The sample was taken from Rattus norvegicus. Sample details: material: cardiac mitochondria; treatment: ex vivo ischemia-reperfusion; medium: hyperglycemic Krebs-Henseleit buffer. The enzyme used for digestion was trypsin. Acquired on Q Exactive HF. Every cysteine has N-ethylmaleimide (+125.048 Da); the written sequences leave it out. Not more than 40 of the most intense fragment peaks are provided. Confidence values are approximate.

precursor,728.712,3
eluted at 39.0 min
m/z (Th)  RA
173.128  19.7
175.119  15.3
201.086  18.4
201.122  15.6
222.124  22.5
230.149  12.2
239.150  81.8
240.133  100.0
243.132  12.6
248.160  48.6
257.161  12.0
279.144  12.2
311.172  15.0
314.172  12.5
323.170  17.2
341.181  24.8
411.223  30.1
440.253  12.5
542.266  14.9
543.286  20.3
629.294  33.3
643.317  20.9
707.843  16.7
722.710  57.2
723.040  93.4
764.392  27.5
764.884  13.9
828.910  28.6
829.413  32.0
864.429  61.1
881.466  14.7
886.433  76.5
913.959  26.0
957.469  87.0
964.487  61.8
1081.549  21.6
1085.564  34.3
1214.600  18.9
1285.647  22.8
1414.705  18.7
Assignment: QKTVAELEAEKAGTVSMYTK (99%)
Elemental formula: C94H158N24O33S
Share of listed intensity explained: 89%
Bond coverage: 16 of 19
Precursor neutral mass: 2183.114 Da
Order taken from the database: Q1-K2, T14-V15, T19-K20
Labelled peaks: int. TV-CO 173.128; int. AE 201.086; int. TV 201.122; y2-H2O 230.149; b2-H2O 239.150; b2-NH3 240.133; int. EL 243.132; y2 248.160; b2 257.161; int. AEL 314.172; b3-NH3 341.181; y3 411.223; b4-NH3 440.253; y4 542.266; y10²⁺ 543.286; y5 629.294; y13²⁺ 707.843; precursor-H2O³⁺ 722.710; precursor-NH3³⁺ 723.040; y14²⁺ 764.392; y15²⁺ 828.910; y7 829.413; y16²⁺ 864.429; b8-H2O 881.466; y8 886.433; y17²⁺ 913.959; y9 957.469; y18²⁺ 964.487; b10-H2O 1081.549; y10 1085.564; y11 1214.600; y12 1285.647